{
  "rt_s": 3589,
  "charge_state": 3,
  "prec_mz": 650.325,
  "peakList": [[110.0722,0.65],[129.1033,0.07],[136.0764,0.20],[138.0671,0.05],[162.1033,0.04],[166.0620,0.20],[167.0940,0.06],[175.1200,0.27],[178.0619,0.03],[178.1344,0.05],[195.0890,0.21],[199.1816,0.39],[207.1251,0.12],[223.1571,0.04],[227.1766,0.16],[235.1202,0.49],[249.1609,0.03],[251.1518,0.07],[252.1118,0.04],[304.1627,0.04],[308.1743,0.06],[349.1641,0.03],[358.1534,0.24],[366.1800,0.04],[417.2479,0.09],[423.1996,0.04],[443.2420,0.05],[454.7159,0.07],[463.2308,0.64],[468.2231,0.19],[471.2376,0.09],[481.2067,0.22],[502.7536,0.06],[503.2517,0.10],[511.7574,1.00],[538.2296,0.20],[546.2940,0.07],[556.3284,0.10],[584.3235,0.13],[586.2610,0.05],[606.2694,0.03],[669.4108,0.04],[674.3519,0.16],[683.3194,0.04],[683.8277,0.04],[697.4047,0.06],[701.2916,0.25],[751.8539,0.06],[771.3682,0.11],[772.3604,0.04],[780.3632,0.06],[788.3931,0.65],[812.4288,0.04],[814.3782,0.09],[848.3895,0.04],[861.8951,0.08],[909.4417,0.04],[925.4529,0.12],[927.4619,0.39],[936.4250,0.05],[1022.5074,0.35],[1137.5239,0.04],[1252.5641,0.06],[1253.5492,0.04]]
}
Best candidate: LLYGHLDDPHNQEIER (99%)
Modifications: none
Formula: C85H129N25O28
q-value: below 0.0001
From protein: Aconitate hydratase, mitochondrial (ACO1, P82611)
Species: Candida albicans
Fragment ions: 511.7574 y8++, 788.3931 y6, 110.0722 imm(H), 463.2308 y7++, 235.1202 int PH, 927.4619 b8, 199.1816 a2, 1022.5074 y8, 175.1200 y1, 358.1534 int YGH, 481.2067 int HLDD, 195.0890 int GH, 136.0764 imm(Y), 674.3519 y5, 227.1766 b2, 584.3235 b5, 925.4529 y7, 207.1251 int PH-CO, 771.3682 y6-NH3, 556.3284 a5, 417.2479 y3, 471.2376 int LYGH, 861.8951 y14++, 546.2940 y4, 251.1518 int HL, 454.7159 y7-NH3++, 167.0940 int GH-CO, 308.1743 int GHL, 780.3632 y13++, 1252.5641 y10, 502.7536 y8-H2O++, 697.4047 b6, 751.8539 y12++, 252.1118 int HN, 223.1571 int HL-CO, 683.3194 y11++, 1137.5239 y9, 423.1996 int GHLD, 304.1627 y2, 909.4417 b8-H2O, 669.4108 a6, 366.1800 int HLD, 812.4288 b7, 349.1641 int PHN, 606.2694 int PHNQE

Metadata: The sample derives from Candida albicans. Sample details: material: isolated mitochondria; extract: FASP trypsin digest. The protein sample was treated with trypsin for digestion. For these measurements the instrument was LTQ Orbitrap Elite and fragmentation was done by HCD.